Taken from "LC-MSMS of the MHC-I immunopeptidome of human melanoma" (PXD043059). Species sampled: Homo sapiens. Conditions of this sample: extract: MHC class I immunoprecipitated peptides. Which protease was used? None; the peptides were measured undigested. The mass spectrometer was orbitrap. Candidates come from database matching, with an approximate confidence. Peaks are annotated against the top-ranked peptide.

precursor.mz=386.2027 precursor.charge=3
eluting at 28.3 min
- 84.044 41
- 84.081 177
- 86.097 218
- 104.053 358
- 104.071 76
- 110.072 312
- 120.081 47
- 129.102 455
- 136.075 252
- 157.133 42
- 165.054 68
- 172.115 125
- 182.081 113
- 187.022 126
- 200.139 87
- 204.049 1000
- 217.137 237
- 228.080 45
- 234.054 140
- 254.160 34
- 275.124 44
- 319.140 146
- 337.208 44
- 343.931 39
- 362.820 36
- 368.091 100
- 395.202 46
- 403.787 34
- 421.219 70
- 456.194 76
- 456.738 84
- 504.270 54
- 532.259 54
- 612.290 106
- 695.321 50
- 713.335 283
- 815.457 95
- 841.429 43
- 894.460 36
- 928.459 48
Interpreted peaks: y_1 +Y 182.081, y_2 +H 319.140, y_3 +H 456.194, y_5 +GV 612.290, y_6 +T 713.335, y_7 +K 841.429, y_7++ 421.219, y_8++ +A 456.738, y_6-H2O 695.321, y_8-H2O 894.460, y_9-H2O++ 504.270, a_2 217.137, int. AK 200.139, int. HH 275.124, int. TGVH 395.202, imm. K-NH3 84.081, imm. L/I 86.097, imm. M 104.053, imm. H 110.072, imm. Y 136.075
Ranking:
1) MLAKTGVHHY 0.99
Modifications: none
Formula: C52H81N15O13S
Theoretical neutral mass: 1155.5859 Da
Error: +0.3 ppm
Intensity explained: 51%
Backbone bonds with an ion: 7 of 9
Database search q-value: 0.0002
Protein's organism: Homo sapiens
Residues whose order the peaks leave open: M1-L2, G6-V7